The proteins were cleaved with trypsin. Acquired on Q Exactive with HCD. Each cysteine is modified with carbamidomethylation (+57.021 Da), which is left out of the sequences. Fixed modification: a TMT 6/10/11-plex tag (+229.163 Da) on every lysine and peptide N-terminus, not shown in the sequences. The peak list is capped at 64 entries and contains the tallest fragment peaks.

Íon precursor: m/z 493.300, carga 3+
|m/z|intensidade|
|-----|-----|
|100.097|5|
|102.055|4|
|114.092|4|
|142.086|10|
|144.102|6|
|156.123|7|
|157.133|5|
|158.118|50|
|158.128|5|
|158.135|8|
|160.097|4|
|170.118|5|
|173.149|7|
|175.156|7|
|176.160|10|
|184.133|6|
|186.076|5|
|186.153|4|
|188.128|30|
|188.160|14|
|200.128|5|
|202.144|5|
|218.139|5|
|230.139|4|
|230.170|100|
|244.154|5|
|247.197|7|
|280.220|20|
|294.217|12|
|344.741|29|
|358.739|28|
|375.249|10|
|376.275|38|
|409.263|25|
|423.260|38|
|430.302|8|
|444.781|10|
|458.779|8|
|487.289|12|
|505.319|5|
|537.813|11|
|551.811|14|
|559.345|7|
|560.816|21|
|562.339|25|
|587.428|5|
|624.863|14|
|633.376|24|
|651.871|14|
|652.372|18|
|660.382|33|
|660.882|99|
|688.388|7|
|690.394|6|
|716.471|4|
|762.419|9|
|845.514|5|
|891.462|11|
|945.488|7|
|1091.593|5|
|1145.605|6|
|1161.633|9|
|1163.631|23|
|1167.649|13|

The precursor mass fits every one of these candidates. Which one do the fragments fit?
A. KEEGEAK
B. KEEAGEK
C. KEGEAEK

Candidate B.

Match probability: 0.99
Peak labels: y1 (376.275) | y2 (505.319) | y3 (562.339) | y4 (633.376) | y5 (762.419) | y6 (891.462) | b1 (587.428) | b1²⁺ (294.217) | b2 (716.471) | b2²⁺ (358.739) | b3 (845.514) | b3²⁺ (423.260) | b4²⁺ (458.779) | b5²⁺ (487.289) | b6²⁺ (551.811) | y2-H2O²⁺ (244.154) | immonium E (102.055) | whole tag (230.170)